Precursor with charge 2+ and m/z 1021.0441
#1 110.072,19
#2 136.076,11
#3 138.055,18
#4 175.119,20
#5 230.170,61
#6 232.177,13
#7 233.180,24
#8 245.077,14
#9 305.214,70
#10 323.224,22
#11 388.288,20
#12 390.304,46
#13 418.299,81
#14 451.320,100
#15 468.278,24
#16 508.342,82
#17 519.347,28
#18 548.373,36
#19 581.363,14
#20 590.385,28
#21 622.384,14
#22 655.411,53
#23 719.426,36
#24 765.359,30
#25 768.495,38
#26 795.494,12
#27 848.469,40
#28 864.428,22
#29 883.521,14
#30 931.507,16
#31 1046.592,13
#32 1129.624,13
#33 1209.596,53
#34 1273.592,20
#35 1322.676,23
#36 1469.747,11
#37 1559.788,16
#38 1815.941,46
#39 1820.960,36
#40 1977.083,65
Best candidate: [+304.2071]-ITAEEM[+15.9949]YDIFGK[+304.2071]
Confidence: high, 99%
Modifications: a TMTpro tag on the N-terminus, oxidation on M6 and a TMTpro tag on K12
Formula: C80[13C]14H147N15[15N]4O28S
Precursor error: +0.1 ppm
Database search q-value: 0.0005
Source protein: Splicing factor 3B subunit 6 (SF3B6, Q9Y3B4)
Organism: Homo sapiens
Observed mass: 2040.074 Da
Peaks accounted for: 136.076 Y immonium | 305.214 whole tag | 390.304 a1 | 418.299 b1 | 451.320 y1 | 508.342 y2 | 519.347 b2 | 590.385 b3 | 655.411 y3 | 719.426 b4 | 768.495 y4 | 848.469 b5 | 883.521 y5 | 931.507 b6-CH4SO | 1046.592 y6 | 1129.624 y7-CH4SO | 1209.596 b8-CH4SO | 1273.592 b8 | 1322.676 b9-CH4SO | 1469.747 b10-CH4SO | 1559.788 y11-CH4SO

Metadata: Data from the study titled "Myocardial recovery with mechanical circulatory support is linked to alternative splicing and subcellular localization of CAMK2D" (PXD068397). The origin of the sample is Homo sapiens. Heart tissue reduced/alkylated (TCEP, chloroacetamide), SP3 Lys-C/trypsin digestion, TiO2 then Fe-NTA phosphopeptide enrichment, TMTpro labelling, high-pH reversed-phase fractionation into 12 fractions, nanoLC C18 on Q Exactive HF-X, DDA top15 HCD. Proteins were subjected to digestion with trypsin. Tandem mass spectra were obtained on Q Exactive HF-X. The software merged each recognised isotope cluster into one peak at charge 1.